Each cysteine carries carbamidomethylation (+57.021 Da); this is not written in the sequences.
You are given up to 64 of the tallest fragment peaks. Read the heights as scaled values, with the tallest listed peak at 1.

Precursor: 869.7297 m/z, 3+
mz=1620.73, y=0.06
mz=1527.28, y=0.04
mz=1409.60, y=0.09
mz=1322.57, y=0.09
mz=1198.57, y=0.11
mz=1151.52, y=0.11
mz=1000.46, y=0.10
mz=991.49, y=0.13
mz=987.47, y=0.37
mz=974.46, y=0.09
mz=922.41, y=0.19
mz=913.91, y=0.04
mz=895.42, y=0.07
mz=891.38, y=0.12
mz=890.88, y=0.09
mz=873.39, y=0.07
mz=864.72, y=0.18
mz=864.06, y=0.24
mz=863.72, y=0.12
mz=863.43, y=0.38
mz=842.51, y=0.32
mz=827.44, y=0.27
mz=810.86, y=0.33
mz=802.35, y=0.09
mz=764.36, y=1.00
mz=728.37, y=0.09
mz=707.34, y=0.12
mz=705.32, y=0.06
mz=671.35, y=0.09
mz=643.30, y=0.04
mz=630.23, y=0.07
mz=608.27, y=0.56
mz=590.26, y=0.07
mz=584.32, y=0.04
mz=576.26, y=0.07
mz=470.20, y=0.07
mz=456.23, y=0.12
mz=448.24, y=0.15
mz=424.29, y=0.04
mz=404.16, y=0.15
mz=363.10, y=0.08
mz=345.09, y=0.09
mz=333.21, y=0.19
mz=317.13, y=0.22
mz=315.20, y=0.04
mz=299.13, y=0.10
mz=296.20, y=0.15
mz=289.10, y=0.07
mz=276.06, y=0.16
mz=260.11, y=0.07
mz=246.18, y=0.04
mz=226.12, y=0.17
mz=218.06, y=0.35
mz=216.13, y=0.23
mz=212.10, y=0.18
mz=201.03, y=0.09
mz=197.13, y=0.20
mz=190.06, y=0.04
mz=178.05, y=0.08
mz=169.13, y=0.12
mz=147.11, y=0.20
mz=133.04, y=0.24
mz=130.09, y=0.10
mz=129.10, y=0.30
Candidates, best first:
#1 GCVSKPVVCPNSGNCQVGVCDSVK (99%)
Elemental formula: C104H175N33O37S4; Calculated monoisotopic mass: 2606.1709 Da; Share of listed intensity explained: 89%; Bond coverage: 18 of 23; Residues whose order the peaks leave open: G1-C2, K5-V7, P10-N11, G13-N14
Labelled peaks: 147.11 -> y1 | 246.18 -> y2 | 333.21 -> y3 | 448.24 -> y4 | 608.27 -> y5 | 707.34 -> y6 | 764.36 -> y7 | 863.43 -> y8 | 991.49 -> y9 | 1151.52 -> y10 | 576.26 -> y10²⁺ | 1322.57 -> y12 | 1409.60 -> y13 | 705.32 -> y13²⁺ | 1620.73 -> y15 | 810.86 -> y15²⁺ | 890.88 -> y16²⁺ | 218.06 -> b2 | 317.13 -> b3 | 404.16 -> b4 | 728.37 -> b7 | 827.44 -> b8 | 987.47 -> b9 | 1198.57 -> b11 | 643.30 -> b12²⁺ | 922.41 -> b17²⁺ | 1000.46 -> b19²⁺ | 129.10 -> y1-H2O | 130.09 -> y1-NH3 | 315.20 -> y3-H2O | 590.26 -> y5-H2O | 974.46 -> y9-NH3 | 802.35 -> y15-NH3²⁺ | 913.91 -> b17-NH3²⁺ | 190.06 -> a2 | 863.72 -> p-H2O³⁺ | 864.06 -> p-NH3³⁺ | 169.13 -> int PV-CO | 197.13 -> int PV | 212.10 -> int PN | 216.13 -> int SK | 260.11 -> int CV | 276.06 -> int CD | 289.10 -> int CQ | 296.20 -> int PVV | 299.13 -> int PNS | 345.09 -> int CDS-H2O | 363.10 -> int CDS | 424.29 -> int KPVV | 456.23 -> int PVVC | 470.20 -> int PNSGN | 630.23 -> int PNSGNC | 133.04 -> Imm-C(cam) | 891.38 -> y16²⁺+i

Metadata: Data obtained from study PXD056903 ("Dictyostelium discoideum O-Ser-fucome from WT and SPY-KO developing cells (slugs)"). Source organism: Dictyostelium discoideum. The protease used was trypsin. Instrument: Q Exactive Plus (fragmentation by HCD).